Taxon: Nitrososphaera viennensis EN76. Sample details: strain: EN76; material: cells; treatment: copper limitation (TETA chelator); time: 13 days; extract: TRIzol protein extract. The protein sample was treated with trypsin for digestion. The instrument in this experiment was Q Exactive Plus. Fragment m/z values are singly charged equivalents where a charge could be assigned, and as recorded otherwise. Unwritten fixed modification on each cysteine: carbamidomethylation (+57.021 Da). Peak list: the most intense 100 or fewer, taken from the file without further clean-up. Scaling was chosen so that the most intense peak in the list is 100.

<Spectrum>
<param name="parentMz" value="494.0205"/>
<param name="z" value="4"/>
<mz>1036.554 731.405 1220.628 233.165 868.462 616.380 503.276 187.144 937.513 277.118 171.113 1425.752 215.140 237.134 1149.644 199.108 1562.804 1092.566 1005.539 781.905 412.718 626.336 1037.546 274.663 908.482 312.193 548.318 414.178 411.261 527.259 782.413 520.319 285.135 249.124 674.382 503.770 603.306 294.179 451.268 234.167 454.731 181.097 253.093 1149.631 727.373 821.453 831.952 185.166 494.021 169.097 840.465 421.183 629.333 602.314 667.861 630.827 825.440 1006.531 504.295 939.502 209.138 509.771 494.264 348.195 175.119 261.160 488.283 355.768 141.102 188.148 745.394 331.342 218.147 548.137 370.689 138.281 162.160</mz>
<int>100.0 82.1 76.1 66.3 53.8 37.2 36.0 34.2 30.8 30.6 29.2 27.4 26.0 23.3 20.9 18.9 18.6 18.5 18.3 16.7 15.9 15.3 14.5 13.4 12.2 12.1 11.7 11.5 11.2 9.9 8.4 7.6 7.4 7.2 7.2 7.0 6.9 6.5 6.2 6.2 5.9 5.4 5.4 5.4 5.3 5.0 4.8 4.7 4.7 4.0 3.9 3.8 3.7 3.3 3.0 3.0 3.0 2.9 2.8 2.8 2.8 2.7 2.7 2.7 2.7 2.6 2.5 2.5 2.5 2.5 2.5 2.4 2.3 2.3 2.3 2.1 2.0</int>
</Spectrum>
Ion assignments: 141.102 = internal-PA-CO, 169.097 = internal-PA, 171.113 = a2, 181.097 = b2-H2O, 187.144 = internal-TI-CO, 188.148 = internal-TI-CO isotope, 199.108 = b2, 209.138 = internal-VH-CO, 215.140 = internal-TI, 218.147 = y2, 237.134 = internal-VH, 249.124 = internal-FE-CO, 253.093 = internal-HD, 274.663 = b5 2+, 277.118 = internal-FE, 285.135 = internal-HF, 294.179 = b3-H2O, 312.193 = b3, 348.195 = b6 2+, 411.261 = b4, 412.718 = b7 2+, 414.178 = internal-HFE, 421.183 = internal-PAHD, 451.268 = internal-TIVH, 494.021 = parent 4+, 509.771 = y9-H2O 2+, 527.259 = internal-HFEI, 548.318 = b5, 616.380 = y5, 731.405 = y6, 781.905 = y13 2+, 782.413 = y13 2+ isotope, 868.462 = y7, 937.513 = b8, 939.502 = y8, 1036.554 = y9, 1149.644 = y10, 1425.752 = y12, 1562.804 = y13
Sequence: PTIVHFEIPAHDIERAK [near certain]
Chemical formula: C90H141N25O25; Calculated monoisotopic mass: 1972.0530 Da; Precursor mass error: -0.1 ppm; Taxon: Nitrososphaera viennensis